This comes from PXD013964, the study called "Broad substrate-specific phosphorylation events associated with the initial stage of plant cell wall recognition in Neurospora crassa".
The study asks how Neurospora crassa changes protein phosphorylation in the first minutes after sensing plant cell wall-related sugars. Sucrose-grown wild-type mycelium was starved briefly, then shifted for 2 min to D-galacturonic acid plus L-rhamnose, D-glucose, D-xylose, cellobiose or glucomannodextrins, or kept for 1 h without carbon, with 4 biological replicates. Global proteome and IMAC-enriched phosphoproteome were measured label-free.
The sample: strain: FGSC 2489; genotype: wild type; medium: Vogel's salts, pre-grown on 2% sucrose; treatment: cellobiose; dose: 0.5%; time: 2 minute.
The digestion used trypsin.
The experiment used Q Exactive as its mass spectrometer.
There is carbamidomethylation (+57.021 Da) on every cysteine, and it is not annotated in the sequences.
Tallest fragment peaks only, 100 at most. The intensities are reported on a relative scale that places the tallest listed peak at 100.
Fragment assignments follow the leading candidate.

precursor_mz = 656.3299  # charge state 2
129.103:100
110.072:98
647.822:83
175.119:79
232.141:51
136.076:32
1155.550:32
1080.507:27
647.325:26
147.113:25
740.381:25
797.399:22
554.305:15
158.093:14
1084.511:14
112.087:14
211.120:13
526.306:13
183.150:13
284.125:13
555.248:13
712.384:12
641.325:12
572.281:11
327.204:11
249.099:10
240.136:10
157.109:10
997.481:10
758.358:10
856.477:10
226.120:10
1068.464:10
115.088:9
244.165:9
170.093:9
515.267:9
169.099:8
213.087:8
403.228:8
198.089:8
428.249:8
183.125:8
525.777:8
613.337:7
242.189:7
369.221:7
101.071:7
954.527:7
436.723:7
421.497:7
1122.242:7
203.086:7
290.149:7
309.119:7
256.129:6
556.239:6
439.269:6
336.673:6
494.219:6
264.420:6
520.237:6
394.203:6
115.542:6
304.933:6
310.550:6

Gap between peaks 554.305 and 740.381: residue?
That is a gap of 186.076, so it matches tryptophan (W) (residue mass 186.079).

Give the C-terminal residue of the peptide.
R, that is, arginine.

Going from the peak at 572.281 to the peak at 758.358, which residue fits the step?
The spacing comes out at 186.077. That corresponds to tryptophan (W), residue mass 186.079.

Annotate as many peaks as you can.
175.119 y1 +R | 232.141 y2 +G | 515.267 y5 +PGE | 572.281 y6 +G | 758.358 y7 +W | 997.481 y10 +PAA | 1084.511 y11 +S | 1155.550 y12 +A | 554.305 b6 | 740.381 b7 +W | 797.399 b8 +G | 1080.507 b11 +PGE | 157.109 y1-H2O | 158.093 y1-NH3 | 555.248 y6-NH3 | 211.120 b2-NH3 | 526.306 a6 | 712.384 a7 | 647.325 p-H2O²⁺ | 647.822 p-NH3²⁺ | 240.136 int(PAA) | 256.129 int(ASP) | 284.125 int(PGE) | 112.087 Imm-R-NH3

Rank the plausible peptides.
RASPAAWGPGEGR (0.99)

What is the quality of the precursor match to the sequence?
Theoretical m/z 656.3313; mass error -2.1 ppm.

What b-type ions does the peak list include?
b6, b7, b8 and b11.

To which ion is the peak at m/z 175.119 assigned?
The peak at m/z 175.119 is y1: the last residue (R), charge 1+.

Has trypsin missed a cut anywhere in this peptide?
1, located after R1.